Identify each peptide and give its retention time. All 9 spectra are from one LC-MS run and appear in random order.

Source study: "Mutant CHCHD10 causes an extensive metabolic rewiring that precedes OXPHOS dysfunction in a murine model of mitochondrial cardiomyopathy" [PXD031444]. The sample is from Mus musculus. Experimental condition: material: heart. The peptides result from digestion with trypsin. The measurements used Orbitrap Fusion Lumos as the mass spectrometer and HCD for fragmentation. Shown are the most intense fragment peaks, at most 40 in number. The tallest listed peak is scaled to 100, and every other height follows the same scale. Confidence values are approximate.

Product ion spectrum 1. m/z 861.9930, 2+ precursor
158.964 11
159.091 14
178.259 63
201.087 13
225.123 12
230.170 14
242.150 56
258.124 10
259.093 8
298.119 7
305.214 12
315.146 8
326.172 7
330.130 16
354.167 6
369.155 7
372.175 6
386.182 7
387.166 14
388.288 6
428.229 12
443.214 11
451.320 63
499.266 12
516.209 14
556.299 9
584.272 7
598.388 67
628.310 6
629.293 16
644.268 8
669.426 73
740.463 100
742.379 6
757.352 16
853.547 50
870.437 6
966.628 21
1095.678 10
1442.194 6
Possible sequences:
#1 IQWAEELIAAFK[+304.2071] (firm, 99%)
Annotation:
451.32,y1
598.39,y2
669.43,y3
740.46,y4
853.55,y5
966.63,y6
1095.68,y7
242.15,b2
428.23,b3
499.27,b4
628.31,b5
757.35,b6
870.44,b7
225.12,b2-NH3
201.09,internal-AE
258.12,internal-WA
259.09,internal-EE
315.15,internal-QW
330.13,internal-AEE
354.17,internal-EEL-H2O
369.16,internal-WAE-H2O
372.18,internal-EEL
386.18,internal-QWA
387.17,internal-WAE
443.21,internal-AEEL
516.21,internal-WAEE
159.09,W immonium
305.21,tag ion
RT: 113.9 min

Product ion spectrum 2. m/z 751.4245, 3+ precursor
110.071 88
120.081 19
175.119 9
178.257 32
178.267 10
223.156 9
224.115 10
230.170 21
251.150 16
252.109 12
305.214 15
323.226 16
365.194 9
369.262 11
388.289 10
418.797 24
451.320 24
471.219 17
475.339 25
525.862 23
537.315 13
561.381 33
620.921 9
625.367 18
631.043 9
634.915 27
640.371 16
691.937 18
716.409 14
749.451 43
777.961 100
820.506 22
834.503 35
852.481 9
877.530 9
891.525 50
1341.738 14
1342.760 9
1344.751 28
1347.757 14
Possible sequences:
#1 [+304.2071]-K[+304.2071]VITAFNDGLNHLDS (firm, 99%)
Annotation:
471.22,y4
369.26,b1²⁺
418.80,b2²⁺
475.34,b3²⁺
525.86,b4²⁺
561.38,b5²⁺
634.92,b6²⁺
691.94,b7²⁺
749.45,b8²⁺
777.96,b9²⁺
834.50,b10²⁺
891.53,b11²⁺
223.16,internal-HL-CO
224.12,internal-NH-CO
251.15,internal-HL
252.11,internal-NH
365.19,internal-LNH
110.07,H immonium
120.08,F immonium
305.21,tag ion
RT: 70.0 min

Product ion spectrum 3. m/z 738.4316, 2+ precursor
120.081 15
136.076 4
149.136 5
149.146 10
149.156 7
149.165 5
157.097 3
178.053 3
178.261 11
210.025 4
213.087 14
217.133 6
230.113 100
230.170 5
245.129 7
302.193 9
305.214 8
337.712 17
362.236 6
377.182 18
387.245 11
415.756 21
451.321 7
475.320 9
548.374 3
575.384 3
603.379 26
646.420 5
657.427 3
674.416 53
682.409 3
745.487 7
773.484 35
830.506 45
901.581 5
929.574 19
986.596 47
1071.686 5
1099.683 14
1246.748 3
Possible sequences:
#1 [+304.2071]-GLQAVGVGIFPN (firm, 99%)
Annotation:
230.11,y2
377.18,y3
362.24,b1
475.32,b2
603.38,b3
674.42,b4
773.48,b5
830.51,b6
929.57,b7
986.60,b8
1099.68,b9
1246.75,b10
213.09,y2-NH3
575.38,a3
646.42,a4
745.49,a5
901.58,a7
1071.69,a9
157.10,internal-VG
217.13,internal-FP-CO
245.13,internal-FP
120.08,F immonium
305.21,tag ion
RT: 87.9 min

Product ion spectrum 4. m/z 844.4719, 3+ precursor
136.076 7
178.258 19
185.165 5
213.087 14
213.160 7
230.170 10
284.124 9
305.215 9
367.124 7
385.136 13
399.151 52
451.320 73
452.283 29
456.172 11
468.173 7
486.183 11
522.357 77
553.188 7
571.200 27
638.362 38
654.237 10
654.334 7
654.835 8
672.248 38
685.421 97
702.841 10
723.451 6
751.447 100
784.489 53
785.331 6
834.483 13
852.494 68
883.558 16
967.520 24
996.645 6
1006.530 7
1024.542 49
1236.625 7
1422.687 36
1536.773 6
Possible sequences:
#1 [+304.2071]-FWITN[+0.9840]GPDADILVVYAK[+304.2071] (firm, 99%)
Annotation:
451.32,y1
522.36,y2
685.42,y3
784.49,y4
883.56,y5
996.65,y6
452.28,b1
638.36,b2
751.45,b3
852.49,b4
967.52,b5
1024.54,b6
1236.63,b8
1422.69,b10
834.48,b4-H2O
1006.53,b6-H2O
723.45,a3
185.17,internal-LV-CO
213.09,internal-PD
213.16,internal-LV
284.12,internal-PDA
385.14,internal-N[+0.9840]GPD
399.15,internal-PDAD
136.08,Y immonium
305.22,tag ion
RT: 112.5 min

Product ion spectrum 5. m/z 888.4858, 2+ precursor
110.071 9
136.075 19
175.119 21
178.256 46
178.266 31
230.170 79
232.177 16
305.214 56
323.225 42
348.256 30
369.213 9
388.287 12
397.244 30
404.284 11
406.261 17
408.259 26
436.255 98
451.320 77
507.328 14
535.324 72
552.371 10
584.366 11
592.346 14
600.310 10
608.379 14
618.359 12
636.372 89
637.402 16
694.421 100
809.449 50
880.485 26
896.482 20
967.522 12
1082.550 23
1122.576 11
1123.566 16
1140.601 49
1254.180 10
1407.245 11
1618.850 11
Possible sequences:
#1 [+304.2071]-MVTPYAN[+0.9840]GWK[+304.2071] (firm, 99%)
Annotation:
451.32,y1
637.40,y2
694.42,y3
809.45,y4
880.49,y5
1140.60,y7
436.26,b1
535.32,b2
636.37,b3
896.48,b5
967.52,b6
1082.55,b7
1123.57,y7-NH3
618.36,b3-H2O
408.26,a1
507.33,a2
608.38,a3
136.08,Y immonium
305.21,tag ion
RT: 64.5 min

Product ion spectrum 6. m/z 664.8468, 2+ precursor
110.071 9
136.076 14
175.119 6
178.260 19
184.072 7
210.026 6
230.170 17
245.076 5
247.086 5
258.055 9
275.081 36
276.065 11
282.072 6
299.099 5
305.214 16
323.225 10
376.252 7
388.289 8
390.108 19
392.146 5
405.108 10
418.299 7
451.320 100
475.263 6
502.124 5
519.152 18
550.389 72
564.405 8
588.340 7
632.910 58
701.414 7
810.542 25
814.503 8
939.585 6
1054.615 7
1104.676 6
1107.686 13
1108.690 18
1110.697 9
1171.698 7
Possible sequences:
#1 NC[+57.0215]DEFLVK[+304.2071] (firm, 99%)
Annotation:
451.32,y1
550.39,y2
810.54,y4
939.59,y5
1054.62,y6
275.08,b2
390.11,b3
519.15,b4
258.06,b2-NH3
502.12,b4-NH3
247.09,a2
245.08,internal-DE
276.07,internal-C[+57.0215]D
392.15,internal-DEF
405.11,internal-C[+57.0215]DE
305.21,tag ion
RT: 47.5 min

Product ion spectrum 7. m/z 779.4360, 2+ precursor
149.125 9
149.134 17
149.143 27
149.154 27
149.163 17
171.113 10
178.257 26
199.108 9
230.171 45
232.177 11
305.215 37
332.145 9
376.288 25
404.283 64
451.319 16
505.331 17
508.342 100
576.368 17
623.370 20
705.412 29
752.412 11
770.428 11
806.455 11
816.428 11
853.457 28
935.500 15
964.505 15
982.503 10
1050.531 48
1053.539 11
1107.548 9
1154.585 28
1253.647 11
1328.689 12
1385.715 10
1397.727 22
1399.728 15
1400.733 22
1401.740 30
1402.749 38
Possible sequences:
#1 [+304.2071]-VTAETEN[+0.9840]GK[+304.2071] (firm, 99%)
Annotation:
451.32,y1
508.34,y2
623.37,y3
752.41,y4
853.46,y5
982.50,y6
1053.54,y7
1154.59,y8
404.28,b1
505.33,b2
576.37,b3
705.41,b4
806.46,b5
935.50,b6
1050.53,b7
1107.55,b8
376.29,a1
770.43,precursor-H2O²⁺
305.22,tag ion
RT: 25.1 min

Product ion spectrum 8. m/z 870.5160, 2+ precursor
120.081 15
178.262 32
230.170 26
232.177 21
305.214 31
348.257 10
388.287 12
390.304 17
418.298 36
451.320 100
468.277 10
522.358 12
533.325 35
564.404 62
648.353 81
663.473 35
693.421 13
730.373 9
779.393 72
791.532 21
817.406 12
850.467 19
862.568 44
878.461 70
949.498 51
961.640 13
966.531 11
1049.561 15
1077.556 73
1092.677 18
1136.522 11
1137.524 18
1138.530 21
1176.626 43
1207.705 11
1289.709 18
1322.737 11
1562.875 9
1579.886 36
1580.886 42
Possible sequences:
#1 [+304.2071]-IDDMVAQVLK[+304.2071] (firm, 99%)
Annotation:
451.32,y1
564.40,y2
663.47,y3
791.53,y4
862.57,y5
961.64,y6
1092.68,y7
1207.71,y8
1322.74,y9
418.30,b1
533.33,b2
648.35,b3
779.39,b4
878.46,b5
949.50,b6
1077.56,b7
1176.63,b8
1289.71,b9
390.30,a1
850.47,a5
1049.56,a7
305.21,tag ion
RT: 91.7 min

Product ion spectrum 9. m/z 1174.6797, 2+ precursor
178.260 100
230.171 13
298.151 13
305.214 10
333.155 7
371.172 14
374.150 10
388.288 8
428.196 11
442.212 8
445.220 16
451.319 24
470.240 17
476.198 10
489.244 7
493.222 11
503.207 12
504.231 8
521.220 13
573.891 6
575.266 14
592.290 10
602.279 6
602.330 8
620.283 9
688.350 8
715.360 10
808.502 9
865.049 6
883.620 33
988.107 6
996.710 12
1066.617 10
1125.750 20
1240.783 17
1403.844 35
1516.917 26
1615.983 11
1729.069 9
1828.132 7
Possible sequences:
#1 GMGGAFVLVLYDEIK[+304.2071]K[+304.2071] (firm, 99%)
Annotation:
451.32,y1
883.62,y2
996.71,y3
1125.75,y4
1240.78,y5
1403.84,y6
1516.92,y7
1615.98,y8
808.50,y8²⁺
1729.07,y9
865.05,y9²⁺
1828.13,y10
988.11,y11²⁺
374.15,b5
521.22,b6
620.28,b7
503.21,b6-H2O
602.28,b7-H2O
715.36,b8-H2O
493.22,a6
592.29,a7
333.16,internal-GGAF
305.21,tag ion
RT: 106.9 min